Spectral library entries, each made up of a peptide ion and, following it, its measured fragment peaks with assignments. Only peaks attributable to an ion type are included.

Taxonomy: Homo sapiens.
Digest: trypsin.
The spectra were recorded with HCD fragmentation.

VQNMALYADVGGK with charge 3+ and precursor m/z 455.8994
    129.103,225 [y1-H2O]
    130.087,66 [y1-NH3]
    136.076,999 [immonium Y]
    147.113,92 [y1]
    187.109,64 [y2-NH3]
    204.135,110 [y2]
    207.113,93 [int. YA-CO]
    228.135,178 [b2]
    235.109,61 [int. YA]
    243.110,67 [int. QN]
    246.092,132 [int. NM]
    261.157,416 [y3]
    317.129,136 [int. NMA]
    342.177,298 [b3]
    350.136,112 [int. YAD]
    355.180,68 [y7++]
    360.225,473 [y4]
    374.151,49 [int. QNM]
    430.214,67 [int. NMAL]
    445.188,66 [int. QNMA]
    473.222,145 [b4]
    475.253,400 [y5]
    527.231,64 [b5-NH3]
    544.257,174 [b5]
    546.290,692 [y6]
    640.315,64 [b6-NH3]
    657.341,122 [b6]
    709.354,542 [y7]
    822.436,143 [y8]
Confidence: very strong

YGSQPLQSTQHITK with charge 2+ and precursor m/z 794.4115
    101.071,205 [immonium Q]
    110.071,56 [immonium H]
    129.102,150 [y1-H2O]
    130.087,56 [y1-NH3]
    136.076,346 [immonium Y]
    147.113,157 [y1]
    183.150,47 [int. PL-CO]
    193.097,52 [a2]
    198.088,54 [int. SQ-H2O]
    211.144,50 [int. PL]
    216.098,144 [int. SQ]
    221.092,291 [b2]
    248.161,171 [y2]
    251.150,33 [int. HI]
    290.115,56 [b3-H2O]
    308.123,99 [b3]
    339.204,50 [int. QPL]
    361.244,43 [y3]
    418.172,181 [b4-H2O]
    436.183,130 [b4]
    498.302,106 [y4]
    576.823,203 [y10++]
    631.843,36 [y11-H2O++]
    632.340,168 [y11-NH3++]
    704.359,33 [y13-NH3++]
    712.877,38 [y13++]
    785.891,121 [prec-NH3++]
    814.443,217 [y7]
    1152.633,999 [y10]
Confidence: very strong

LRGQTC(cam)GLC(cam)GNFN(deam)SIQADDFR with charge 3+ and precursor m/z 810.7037
    175.119,395 [y1]
    322.187,534 [y2]
    437.215,173 [y3]
    552.244,151 [y4]
    623.278,403 [y5]
    682.816,170 [b12++]
    716.349,152 [b6]
    745.373,147 [a7]
    751.337,560 [y6]
    773.370,300 [b7]
    858.461,284 [a8]
    864.421,404 [y7]
    886.447,895 [b8]
    951.451,384 [y8]
    1046.495,162 [b9]
    1048.490,177 [y9-H2O]
    1066.481,999 [y9]
    1213.568,485 [y10]
    1217.559,334 [b11]
    1384.631,173 [y12]
Confidence: very strong

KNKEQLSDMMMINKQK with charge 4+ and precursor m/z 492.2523
    101.071,167 [immonium Q]
    102.055,110 [immonium E]
    104.053,999 [immonium M]
    129.102,912 [y1-H2O]
    130.086,258 [y1-NH3]
    147.113,349 [y1]
    226.118,116 [b2-NH3]
    243.145,146 [b2]
    257.160,74 [y2-H2O]
    258.145,91 [y2-NH3]
    275.171,100 [y2]
    315.700,95 [y5++]
    334.106,73 [int. SDM]
    371.205,63 [int. NKQ]
    403.264,89 [y3]
    463.729,132 [b8-NH3++]
    472.243,231 [b8++]
    487.995,153 [prec-NH3++++]
    500.277,160 [b4]
    517.308,308 [y4]
    529.250,112 [b9-NH3++]
    537.763,117 [b9++]
    594.774,58 [b10-NH3++]
    603.290,100 [b10++]
    613.280,101 [y10++]
    630.393,223 [y5]
    761.429,183 [y6]
Confidence: very strong

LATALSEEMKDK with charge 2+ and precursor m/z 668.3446
    129.103,73 [y1-H2O]
    145.097,109 [int. AT-CO]
    147.113,136 [y1]
    155.082,89 [int. AT-H2O]
    157.134,338 [a2]
    173.092,336 [int. AT]
    185.129,372 [b2]
    268.165,197 [b3-H2O]
    339.202,149 [b4-H2O]
    346.124,86 [int. SEE]
    357.215,85 [b4]
    470.304,100 [b5]
    490.241,154 [y8++]
    576.284,633 [y10++]
    602.799,146 [y11-H2O++]
    650.318,126 [y5]
    659.341,156 [prec-H2O++]
    779.363,165 [y6]
    866.394,999 [y7]
    979.475,746 [y8]
    1050.506,404 [y9]
    1151.565,506 [y10]
Confidence: very strong